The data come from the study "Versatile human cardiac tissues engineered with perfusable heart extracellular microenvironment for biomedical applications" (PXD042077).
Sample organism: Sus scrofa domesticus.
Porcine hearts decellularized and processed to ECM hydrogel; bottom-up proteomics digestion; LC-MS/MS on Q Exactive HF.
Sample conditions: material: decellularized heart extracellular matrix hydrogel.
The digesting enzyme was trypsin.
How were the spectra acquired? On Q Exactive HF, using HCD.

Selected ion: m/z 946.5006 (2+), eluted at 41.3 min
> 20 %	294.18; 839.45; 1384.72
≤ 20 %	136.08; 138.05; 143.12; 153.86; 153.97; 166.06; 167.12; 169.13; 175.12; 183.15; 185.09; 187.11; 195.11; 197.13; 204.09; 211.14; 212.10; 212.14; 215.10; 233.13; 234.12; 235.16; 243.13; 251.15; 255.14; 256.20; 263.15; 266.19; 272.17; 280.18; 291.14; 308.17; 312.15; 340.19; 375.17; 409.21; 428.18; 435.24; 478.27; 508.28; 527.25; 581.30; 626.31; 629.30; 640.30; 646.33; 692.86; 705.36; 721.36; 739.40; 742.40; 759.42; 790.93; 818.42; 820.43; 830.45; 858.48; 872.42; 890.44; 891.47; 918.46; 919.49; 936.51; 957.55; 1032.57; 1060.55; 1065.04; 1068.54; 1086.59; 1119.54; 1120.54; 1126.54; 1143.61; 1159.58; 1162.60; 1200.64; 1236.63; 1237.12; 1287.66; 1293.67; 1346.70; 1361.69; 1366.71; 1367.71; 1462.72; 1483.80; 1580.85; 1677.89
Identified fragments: 136.08 (imm(Y)); 167.12 (int. PP-CO); 169.13 (int. VP-CO); 175.12 (y1); 183.15 (int. LP-CO); 185.09 (int. PS); 187.11 (a2); 195.11 (int. PP); 197.13 (int. VP); 211.14 (int. LP); 212.10 (int. PN); 215.10 (b2); 255.14 (y2-NH3); 272.17 (y2); 294.18 (int. VPP); 312.15 (b3); 375.17 (int. PNY); 409.21 (b4); 428.18 (int. PSGGE); 435.24 (y3); 478.27 (int. PPVPS); 508.28 (b5); 527.25 (int. PSGGEV); 629.30 (y5-NH3); 646.33 (y5); 692.86 (y13^2+); 742.40 (y14^2+); 759.42 (y6); 790.93 (y15^2+); 830.45 (y16-H2O^2+); 839.45 (y16^2+); 858.48 (y7); 957.55 (y8); 1086.59 (y9); 1143.61 (y10); 1200.64 (y11); 1287.66 (y12); 1366.71 (y13-H2O); 1367.71 (y13-NH3); 1384.72 (y13); 1483.80 (y14); 1580.85 (y15); 1677.89 (y16)
Sequence: DVPPVPSGGEVVLPNYPR (firm, 99%)
Mods: none
Formula: C86H134N22O26
Calculated mass: 1890.9840 Da
Explained intensity: 78%
Order taken from the database: D1-V2, P14-N15